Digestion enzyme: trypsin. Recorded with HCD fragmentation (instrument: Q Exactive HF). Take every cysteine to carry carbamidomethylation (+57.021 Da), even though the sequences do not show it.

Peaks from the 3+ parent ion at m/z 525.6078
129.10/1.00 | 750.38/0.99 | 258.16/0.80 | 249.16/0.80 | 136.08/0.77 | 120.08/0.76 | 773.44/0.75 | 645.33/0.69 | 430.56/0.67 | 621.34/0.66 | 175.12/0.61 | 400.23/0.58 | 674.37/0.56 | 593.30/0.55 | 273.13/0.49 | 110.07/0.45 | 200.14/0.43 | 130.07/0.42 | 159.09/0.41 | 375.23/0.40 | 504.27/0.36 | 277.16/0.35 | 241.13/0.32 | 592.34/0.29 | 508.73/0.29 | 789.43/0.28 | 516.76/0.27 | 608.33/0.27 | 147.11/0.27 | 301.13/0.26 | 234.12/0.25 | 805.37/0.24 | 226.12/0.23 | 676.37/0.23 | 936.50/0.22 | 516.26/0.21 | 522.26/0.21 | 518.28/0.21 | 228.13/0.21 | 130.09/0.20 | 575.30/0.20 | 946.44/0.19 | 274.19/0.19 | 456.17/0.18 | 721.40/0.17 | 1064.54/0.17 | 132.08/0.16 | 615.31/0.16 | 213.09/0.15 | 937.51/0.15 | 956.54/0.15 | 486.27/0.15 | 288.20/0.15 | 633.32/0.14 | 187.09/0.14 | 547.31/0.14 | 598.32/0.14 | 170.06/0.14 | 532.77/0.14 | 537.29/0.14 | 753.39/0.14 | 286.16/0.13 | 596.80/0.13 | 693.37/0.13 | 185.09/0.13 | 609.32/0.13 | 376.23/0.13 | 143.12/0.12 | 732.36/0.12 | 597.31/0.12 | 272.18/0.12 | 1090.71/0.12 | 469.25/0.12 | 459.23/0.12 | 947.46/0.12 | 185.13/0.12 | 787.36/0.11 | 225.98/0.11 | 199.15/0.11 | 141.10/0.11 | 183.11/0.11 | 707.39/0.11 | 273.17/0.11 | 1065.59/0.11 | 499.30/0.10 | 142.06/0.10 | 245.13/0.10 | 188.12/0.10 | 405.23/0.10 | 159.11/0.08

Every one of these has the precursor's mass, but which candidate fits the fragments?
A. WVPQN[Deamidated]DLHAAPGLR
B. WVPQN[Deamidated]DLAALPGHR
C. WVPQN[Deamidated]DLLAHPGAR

The answer is C. Matched b and y ions stand at 8 for A, 7 for B and 10 for C.

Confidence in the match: fairly confident
Annotation: 258.16 (a2+), 645.33 (y12++), 430.56 (y12+++), 175.12 (y1+), 400.23 (y4+), 110.07 (Imm-H), 159.09 (Imm-W), 608.33 (y6+), 721.40 (y7+), 1064.54 (y10+), 532.77 (y10++), 537.29 (y5+), 286.16 (b2+), 596.80 (y11++)